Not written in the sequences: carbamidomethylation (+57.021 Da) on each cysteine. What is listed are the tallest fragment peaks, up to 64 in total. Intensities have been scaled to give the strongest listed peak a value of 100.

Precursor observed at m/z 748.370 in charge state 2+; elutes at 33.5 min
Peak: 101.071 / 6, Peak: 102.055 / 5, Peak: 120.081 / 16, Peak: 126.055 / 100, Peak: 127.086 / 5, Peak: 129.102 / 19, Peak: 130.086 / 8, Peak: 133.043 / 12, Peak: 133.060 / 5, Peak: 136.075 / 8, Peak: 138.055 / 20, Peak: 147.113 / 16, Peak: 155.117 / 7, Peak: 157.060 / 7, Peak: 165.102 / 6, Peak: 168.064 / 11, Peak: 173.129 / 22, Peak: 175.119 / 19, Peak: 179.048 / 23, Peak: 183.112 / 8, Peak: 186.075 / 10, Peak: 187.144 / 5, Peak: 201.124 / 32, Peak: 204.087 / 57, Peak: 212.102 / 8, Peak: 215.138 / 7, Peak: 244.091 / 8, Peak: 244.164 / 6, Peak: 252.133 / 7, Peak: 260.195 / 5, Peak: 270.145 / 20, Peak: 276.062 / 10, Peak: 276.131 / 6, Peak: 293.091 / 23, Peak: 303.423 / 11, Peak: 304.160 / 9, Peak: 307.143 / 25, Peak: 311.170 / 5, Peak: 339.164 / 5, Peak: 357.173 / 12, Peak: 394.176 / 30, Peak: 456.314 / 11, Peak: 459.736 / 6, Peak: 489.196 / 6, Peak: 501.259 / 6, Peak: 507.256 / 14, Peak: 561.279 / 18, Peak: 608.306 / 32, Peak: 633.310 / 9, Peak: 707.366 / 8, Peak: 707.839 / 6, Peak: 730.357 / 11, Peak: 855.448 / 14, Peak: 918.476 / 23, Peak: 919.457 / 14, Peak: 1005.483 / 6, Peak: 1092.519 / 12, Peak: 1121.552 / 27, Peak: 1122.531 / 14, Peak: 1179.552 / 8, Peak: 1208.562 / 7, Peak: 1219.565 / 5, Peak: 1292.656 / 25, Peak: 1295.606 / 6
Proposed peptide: LSSSPN(hexnac)VTISCK
Estimated probability: 85%
Next best: none close
Mods: an N-acetylhexosamine on N6; Elemental formula: C61H106N16O25S; Calculated monoisotopic mass: 1494.7236 Da; Matched intensity: 34%; Bonds covered: 8 of 11
Peak annotations: 201.124 b2; 608.306 y5; 394.176 y3; 1121.552 y8; 307.143 y2; 173.129 a2; 270.145 b3-H2O; 129.102 y1-H2O; 561.279 y8^2+; 147.113 y1; 507.256 y4; 133.043 imm. C(cam); 357.173 b4-H2O; 183.112 b2-H2O; 130.086 y1-NH3; 707.366 y6; 1295.606 y10

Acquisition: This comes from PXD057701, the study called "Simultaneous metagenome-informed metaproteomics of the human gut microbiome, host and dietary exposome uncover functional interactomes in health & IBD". The study's record names Homo sapiens and Mus musculus. Cleaved with trypsin. The data were collected using HCD fragmentation.